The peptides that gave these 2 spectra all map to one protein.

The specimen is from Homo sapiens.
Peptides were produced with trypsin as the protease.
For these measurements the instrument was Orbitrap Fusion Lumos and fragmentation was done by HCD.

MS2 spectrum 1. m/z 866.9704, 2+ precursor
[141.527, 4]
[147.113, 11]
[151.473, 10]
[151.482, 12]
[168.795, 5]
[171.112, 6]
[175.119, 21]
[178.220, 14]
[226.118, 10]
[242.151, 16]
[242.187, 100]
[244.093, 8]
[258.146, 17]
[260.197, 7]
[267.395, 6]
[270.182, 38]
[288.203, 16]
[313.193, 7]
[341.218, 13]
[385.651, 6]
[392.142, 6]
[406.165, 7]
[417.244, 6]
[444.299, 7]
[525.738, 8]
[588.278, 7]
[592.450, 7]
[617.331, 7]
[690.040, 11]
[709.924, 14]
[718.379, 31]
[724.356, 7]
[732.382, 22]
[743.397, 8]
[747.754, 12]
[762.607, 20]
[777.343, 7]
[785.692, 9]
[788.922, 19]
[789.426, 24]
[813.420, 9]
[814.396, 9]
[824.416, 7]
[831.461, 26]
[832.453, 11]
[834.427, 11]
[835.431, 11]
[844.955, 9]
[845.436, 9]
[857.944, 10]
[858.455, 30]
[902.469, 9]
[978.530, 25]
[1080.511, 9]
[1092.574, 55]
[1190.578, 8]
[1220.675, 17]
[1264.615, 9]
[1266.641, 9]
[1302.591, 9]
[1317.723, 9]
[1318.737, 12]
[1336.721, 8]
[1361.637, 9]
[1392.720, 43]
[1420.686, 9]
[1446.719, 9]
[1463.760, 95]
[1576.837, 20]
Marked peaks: 175.119 y1+ | 288.203 y2+ | 417.244 y3+ | 617.331 y5+ | 718.379 y6+ | 831.461 y7+ | 978.530 y8+ | 1092.574 y9+ | 1220.675 y10+ | 1392.720 y12+ | 1463.760 y13+ | 732.382 y13++ | 1576.837 y14+ | 788.922 y14++ | 270.182 b2+ | 341.218 b3+ | 902.469 b8+ | 1446.719 y13-NH3+ | 242.187 a2+ | 858.455 prec-NH3++ | 242.151 LAG internal | 244.093 AGD internal | 789.426 y14++ M+1
Shortlist: {"(cam)-VLAGDKNFITAEELR": "strong, 85%", "none of these": "very weak, 15%"}

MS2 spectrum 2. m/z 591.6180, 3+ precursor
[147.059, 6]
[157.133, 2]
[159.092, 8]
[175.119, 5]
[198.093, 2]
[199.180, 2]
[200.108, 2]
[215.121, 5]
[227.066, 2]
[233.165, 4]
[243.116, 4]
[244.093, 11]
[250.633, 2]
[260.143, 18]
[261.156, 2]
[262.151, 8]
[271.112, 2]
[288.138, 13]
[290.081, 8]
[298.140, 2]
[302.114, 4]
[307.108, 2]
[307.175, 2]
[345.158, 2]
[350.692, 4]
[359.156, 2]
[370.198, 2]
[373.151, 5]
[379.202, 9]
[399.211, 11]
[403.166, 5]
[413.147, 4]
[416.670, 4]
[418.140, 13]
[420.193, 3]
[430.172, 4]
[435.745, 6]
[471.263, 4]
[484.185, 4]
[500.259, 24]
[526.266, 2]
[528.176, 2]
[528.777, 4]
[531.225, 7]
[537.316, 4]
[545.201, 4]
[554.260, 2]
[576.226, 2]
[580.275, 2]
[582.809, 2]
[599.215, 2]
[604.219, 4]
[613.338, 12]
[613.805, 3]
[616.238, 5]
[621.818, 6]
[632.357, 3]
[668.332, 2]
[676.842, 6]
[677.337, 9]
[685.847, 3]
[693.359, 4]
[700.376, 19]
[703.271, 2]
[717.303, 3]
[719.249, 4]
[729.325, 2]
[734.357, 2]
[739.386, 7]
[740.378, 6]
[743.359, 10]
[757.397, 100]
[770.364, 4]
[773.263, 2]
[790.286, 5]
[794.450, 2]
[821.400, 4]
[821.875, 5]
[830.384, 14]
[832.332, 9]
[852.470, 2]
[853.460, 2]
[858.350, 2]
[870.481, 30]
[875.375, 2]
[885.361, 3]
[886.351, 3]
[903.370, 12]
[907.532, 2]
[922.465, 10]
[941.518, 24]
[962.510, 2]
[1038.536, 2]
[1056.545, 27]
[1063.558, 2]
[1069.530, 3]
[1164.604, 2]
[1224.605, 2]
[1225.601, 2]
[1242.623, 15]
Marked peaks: 175.119 y1+ | 262.151 y2+ | 399.211 y3+ | 200.108 y3++ | 500.259 y4+ | 250.633 y4++ | 613.338 y5+ | 307.175 y5++ | 700.376 y6+ | 350.692 y6++ | 757.397 y7+ | 379.202 y7++ | 870.481 y8+ | 435.745 y8++ | 941.518 y9+ | 471.263 y9++ | 1056.545 y10+ | 528.777 y10++ | 1242.623 y11+ | 621.818 y11++ | 685.847 y12++ | 743.359 y13++ | 830.384 y14++ | 288.138 b2+ | 403.166 b3+ | 531.225 b4+ | 717.303 b5+ | 832.332 b6+ | 903.370 b7+ | 739.386 y7-H2O+ | 740.378 y7-NH3+ | 370.198 y7-H2O++ | 852.470 y8-H2O+ | 853.460 y8-NH3+ | 1038.536 y10-H2O+ | 1224.605 y11-H2O+ | 1225.601 y11-NH3+ | 676.842 y12-H2O++ | 677.337 y12-NH3++ | 734.357 y13-H2O++ | 821.875 y14-NH3++ | 885.361 b7-H2O+ | 886.351 b7-NH3+ | 260.143 a2+ | 875.375 a7+ | 244.093 DQ internal | 290.081 C(pam)D internal | 302.114 WD internal | 373.151 WDA internal | 418.140 C(pam)DQ internal | 430.172 DQW internal | 545.201 DQWD internal | 604.219 C(pam)DQW internal | 159.092 immonium W
Shortlist: {"IC(pam)DQWDALGSLTHSR": "strong, 90%"}

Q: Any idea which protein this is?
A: Alpha-actinin-4 (ACTN4, O43707).

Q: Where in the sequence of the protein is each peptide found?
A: ICDQWDALGSLTHSR (498-512), VLAGDKNFITAEELR (854-868).

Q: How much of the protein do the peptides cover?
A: That is 30 of 911 residues, so 3%.